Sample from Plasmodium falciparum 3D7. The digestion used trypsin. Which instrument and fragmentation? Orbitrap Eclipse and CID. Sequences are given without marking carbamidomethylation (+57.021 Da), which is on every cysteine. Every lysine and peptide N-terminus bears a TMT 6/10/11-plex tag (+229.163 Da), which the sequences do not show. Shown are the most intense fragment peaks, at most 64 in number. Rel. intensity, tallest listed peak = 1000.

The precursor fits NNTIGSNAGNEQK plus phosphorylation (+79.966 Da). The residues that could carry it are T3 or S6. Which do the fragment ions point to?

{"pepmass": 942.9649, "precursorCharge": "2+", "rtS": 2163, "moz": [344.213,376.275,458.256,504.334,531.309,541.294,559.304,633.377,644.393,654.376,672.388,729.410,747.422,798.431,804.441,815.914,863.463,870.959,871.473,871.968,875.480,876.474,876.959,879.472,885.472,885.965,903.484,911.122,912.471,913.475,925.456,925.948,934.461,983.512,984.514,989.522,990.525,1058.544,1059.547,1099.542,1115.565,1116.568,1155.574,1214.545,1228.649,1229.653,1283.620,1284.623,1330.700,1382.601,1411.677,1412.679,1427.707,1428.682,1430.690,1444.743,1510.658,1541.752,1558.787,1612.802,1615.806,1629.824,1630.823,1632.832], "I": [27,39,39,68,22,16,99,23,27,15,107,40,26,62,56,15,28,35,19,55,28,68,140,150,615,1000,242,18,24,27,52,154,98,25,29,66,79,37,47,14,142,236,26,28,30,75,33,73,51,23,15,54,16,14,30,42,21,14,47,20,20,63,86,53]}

The assignment to S6 agrees with b3+ at 559.304 and b4+ at 672.388, while the assignment to T3 does not. The site is S6, that is, NNTIGS(+79.97)NAGNEQK.

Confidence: 0.99
Ion assignments:
mz,ion
344.213,b1+
376.275,y1+
458.256,b2+
504.334,y2+
531.309,a3+
541.294,b3-H2O+
559.304,b3+
633.377,y3+
644.393,a4+
654.376,b4-H2O+
672.388,b4+
729.410,b5+
747.422,y4+
798.431,b6-H3PO4+
804.441,y5+
875.480,y6+
912.471,b7-H3PO4+
913.475,b7-H3PO4+ isotope
983.512,b8-H3PO4+
984.514,b8-H3PO4+ isotope
989.522,y7+
990.525,y7+ isotope
1058.544,y8-H3PO4+
1059.547,y8-H3PO4+ isotope
1115.565,y9-H3PO4+
1228.649,y10-H3PO4+
1283.620,b11-H3PO4+
1411.677,b12-H3PO4+